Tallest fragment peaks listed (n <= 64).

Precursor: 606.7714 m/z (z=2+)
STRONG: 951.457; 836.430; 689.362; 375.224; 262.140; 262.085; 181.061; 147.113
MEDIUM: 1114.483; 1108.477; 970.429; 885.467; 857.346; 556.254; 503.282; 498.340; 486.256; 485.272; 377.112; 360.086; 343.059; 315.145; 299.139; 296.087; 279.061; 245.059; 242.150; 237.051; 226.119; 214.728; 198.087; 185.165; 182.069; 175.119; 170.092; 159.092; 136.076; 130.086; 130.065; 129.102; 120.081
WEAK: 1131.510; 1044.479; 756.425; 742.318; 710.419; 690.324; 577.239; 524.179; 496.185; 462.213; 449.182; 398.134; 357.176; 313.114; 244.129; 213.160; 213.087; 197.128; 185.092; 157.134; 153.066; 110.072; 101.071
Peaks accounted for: 101.071: Imm-Q; 120.081: Imm-F; 129.102: y(1)-H2O; 130.086: y(1)-NH3; 147.113: y(1); 159.092: Imm-W; 198.087: b(2)-CH4SO; 242.150: int. QL; 244.129: y(2)-H2O; 245.059: b(2)-NH3; 262.085: b(2); 262.140: y(2); 313.114: b(3)-CH4SO; 315.145: int. WQ; 357.176: int. QLD; 360.086: b(3)-NH3; 375.224: y(3); 377.112: b(3); 449.182: int. DFW; 462.213: int. FWQ; 485.272: y(4)-H2O; 486.256: y(4)-NH3; 496.185: a(4); 503.282: y(4); 524.179: b(4); 577.239: int. DFWQ; 689.362: y(5); 836.430: y(6); 951.457: y(7)
Top hit: NM[Oxidation]DFWQLDK (very high)
Modified residues: oxidation on M2; Formula: C54H77N13O17S; Precursor error: +0.1 ppm; Share of listed intensity explained: 61%; Bond coverage: 7 of 8; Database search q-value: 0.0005; Measured neutral mass: 1211.528 Da; Residues whose order the peaks leave open: N1-M2

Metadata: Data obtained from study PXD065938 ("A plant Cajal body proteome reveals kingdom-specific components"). The specimen is from Nicotiana benthamiana. Sample details: material: leaf; extract: streptavidin-enriched biotinylated proteins; treatment: biotin labelling; method: Q Exactive HF, top7; pooled peak list. The protein sample was treated with trypsin for digestion. These are deconvoluted peaks, so an ion of higher charge, the precursor included, can appear at its 1+ m/z.